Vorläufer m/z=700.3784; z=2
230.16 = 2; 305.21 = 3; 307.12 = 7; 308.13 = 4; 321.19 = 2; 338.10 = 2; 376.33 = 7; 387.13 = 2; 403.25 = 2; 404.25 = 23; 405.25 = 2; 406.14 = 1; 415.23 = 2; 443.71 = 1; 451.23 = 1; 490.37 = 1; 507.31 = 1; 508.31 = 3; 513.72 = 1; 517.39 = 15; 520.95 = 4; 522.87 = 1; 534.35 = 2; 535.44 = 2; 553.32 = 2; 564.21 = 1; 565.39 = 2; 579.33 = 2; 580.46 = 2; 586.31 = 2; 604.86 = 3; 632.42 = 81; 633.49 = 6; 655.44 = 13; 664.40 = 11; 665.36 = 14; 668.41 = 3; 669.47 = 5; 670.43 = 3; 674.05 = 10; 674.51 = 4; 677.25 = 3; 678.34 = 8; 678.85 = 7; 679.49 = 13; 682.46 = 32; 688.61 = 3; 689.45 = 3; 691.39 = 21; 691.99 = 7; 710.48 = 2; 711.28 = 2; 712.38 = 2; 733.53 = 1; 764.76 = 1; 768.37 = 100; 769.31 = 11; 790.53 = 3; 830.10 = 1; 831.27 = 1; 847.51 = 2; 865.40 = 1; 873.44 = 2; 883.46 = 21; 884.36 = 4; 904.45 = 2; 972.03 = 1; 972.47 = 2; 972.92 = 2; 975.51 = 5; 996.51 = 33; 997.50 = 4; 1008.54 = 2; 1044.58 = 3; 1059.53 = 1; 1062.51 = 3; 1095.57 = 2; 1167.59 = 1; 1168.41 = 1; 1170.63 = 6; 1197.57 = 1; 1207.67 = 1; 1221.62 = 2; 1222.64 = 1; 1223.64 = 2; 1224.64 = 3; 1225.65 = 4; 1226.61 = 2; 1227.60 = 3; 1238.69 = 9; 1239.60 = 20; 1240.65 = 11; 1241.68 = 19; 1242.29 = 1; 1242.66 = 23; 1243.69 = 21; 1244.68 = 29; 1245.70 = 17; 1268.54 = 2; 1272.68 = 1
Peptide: [TMTpro]-VIDGTGGASYR
Est. probability: 99%
PTMs: a TMTpro tag on the N-terminus
Monoisotopic mass: 1398.7428 Da
Matched intensity: 48%
Source protein: Putative D-aminoacylase (KY5_5126c, A0A291QF86)
Neutral mass: 1398.742 Da
Fragment annotation: a1 at 376.33; b1 at 404.25; b1 iso1 at 405.25; b2 at 517.39; y5 at 553.32; b3 at 632.42; b3 iso1 at 633.49; b4 at 689.45; precursor-H2O++ at 691.39; y8 at 768.37; y8 iso1 at 769.31; b5 at 790.53; y9 at 883.46; y9 iso1 at 884.36; b7 at 904.45; b8 at 975.51; y10 at 996.51; y10 iso1 at 997.50; b9-H2O at 1044.58; b9 at 1062.51; b10 at 1225.65; b10 iso1 at 1226.61

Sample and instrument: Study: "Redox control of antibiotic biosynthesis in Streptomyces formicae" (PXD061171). The material is from Streptomyces formicae. The sample: material: whole-cell biomass; medium: SFM agar; time: 5 days growth. Digested with trypsin. Spectra from Orbitrap Eclipse, fragmentation method CID. The fragment scans are low resolution (about ±0.5 m/z).